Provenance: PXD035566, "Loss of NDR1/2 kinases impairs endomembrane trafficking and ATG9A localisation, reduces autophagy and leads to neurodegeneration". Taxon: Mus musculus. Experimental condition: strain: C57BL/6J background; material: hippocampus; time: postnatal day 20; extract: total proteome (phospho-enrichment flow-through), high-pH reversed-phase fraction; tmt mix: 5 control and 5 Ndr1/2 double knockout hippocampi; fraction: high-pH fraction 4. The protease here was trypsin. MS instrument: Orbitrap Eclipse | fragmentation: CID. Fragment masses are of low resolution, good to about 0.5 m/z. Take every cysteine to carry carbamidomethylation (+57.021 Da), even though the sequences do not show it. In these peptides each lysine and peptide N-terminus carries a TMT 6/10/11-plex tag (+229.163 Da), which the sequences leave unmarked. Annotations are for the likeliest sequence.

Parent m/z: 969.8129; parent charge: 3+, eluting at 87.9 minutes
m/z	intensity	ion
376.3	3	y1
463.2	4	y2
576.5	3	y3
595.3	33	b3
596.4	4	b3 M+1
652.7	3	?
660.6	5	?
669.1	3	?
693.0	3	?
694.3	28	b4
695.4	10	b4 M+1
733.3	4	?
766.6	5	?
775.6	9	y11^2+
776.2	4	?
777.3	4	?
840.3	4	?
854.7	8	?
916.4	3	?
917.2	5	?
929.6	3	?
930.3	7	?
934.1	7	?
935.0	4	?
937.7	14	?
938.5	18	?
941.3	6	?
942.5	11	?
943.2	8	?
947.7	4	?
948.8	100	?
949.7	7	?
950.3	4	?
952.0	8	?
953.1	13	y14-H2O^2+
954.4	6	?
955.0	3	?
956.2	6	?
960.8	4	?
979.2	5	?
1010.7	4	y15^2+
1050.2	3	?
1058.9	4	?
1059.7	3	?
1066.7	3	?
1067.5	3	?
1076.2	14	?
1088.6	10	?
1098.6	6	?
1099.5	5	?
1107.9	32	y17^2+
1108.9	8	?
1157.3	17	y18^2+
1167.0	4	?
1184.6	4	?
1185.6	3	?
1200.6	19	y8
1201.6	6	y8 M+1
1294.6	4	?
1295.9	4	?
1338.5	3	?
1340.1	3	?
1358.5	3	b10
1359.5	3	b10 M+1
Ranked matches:
1) SYDVPPPPM(ox)EPDHP(ox)FYSNISK	less likely
2) SYDVPPP(ox)PMEPDHP(ox)FYSNISK	less likely
3) SYDVPPPPM(ox)EPDH(ox)PFYSNISK	less likely
4) SYDVPPPP(ox)MEPDHP(ox)FYSNISK	less likely
The doubt is over which residue is modified.